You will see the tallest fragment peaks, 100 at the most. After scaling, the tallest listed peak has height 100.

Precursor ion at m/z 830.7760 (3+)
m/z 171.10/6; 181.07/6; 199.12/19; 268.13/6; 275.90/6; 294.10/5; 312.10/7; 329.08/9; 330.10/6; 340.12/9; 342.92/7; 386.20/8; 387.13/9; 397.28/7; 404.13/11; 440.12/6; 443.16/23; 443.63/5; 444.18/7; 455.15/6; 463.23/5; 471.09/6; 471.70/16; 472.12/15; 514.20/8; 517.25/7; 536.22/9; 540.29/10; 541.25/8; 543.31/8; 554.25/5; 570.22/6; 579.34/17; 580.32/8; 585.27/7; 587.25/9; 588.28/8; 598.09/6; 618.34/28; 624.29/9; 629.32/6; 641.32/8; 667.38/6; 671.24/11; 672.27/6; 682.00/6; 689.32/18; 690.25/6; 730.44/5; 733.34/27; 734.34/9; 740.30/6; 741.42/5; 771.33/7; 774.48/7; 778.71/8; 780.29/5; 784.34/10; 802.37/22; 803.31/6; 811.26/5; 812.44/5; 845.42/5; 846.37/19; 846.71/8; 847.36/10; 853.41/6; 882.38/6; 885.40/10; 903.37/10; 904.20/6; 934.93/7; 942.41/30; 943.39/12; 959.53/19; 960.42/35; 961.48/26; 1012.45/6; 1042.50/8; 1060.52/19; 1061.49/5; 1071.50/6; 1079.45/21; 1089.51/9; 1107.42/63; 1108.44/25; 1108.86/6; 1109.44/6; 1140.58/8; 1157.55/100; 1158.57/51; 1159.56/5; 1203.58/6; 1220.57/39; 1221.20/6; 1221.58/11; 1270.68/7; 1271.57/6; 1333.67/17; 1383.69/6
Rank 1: HDSTFTLTGFLIPTIIDTLQEK (confidence 99%)
Modifications: none; Theoretical neutral mass: 2489.3054 Da; Matched intensity: 64%; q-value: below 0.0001; From protein: Light-independent protochlorophyllide reductase iron-sulfur ATP-binding protein (chlL, Q115L1); Position in protein: 40-61; Protein's organism: Trichodesmium erythraeum; Measured neutral mass: 2489.306 Da
Interpreted peaks: 312.10 = a3 | 340.12 = b3 | 386.20 = y3-H2O | 387.13 = y3-NH3 | 404.13 = y3 | 517.25 = y4 | 554.25 = b10++ | 570.22 = b5-H2O | 579.34 = y10++ | 618.34 = y5 | 667.38 = b12++ | 671.24 = b6-H2O | 672.27 = b6-H2O isotope | 689.32 = b6 | 690.25 = b6 isotope | 733.34 = y6 | 734.34 = y6 isotope | 784.34 = b7-H2O | 802.37 = b7 | 803.31 = b7 isotope | 846.37 = y7 | 885.40 = b8-H2O | 903.37 = b8 | 904.20 = b8 isotope | 942.41 = b9-H2O | 943.39 = b9-H2O isotope | 959.53 = y8 | 960.42 = b9 | 961.48 = b9 isotope | 1060.52 = y9 | 1061.49 = y9 isotope | 1079.45 = a10 | 1089.51 = b10-H2O | 1107.42 = b10 | 1108.44 = b10 isotope | 1140.58 = y10-NH3 | 1157.55 = y10 | 1158.57 = y10 isotope | 1220.57 = b11 | 1270.68 = y11 | 1271.57 = y11 isotope | 1333.67 = b12 | 1383.69 = y12

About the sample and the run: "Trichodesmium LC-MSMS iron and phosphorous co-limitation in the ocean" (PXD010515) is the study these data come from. The biological source of the sample is Trichodesmium erythraeum IMS101. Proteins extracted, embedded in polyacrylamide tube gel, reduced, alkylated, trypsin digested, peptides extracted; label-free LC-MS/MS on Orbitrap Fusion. Sample details: strain: IMS101. Protein digestion was performed with trypsin. The instrument was Orbitrap Fusion. Fragment masses are of low resolution, good to about 0.5 m/z.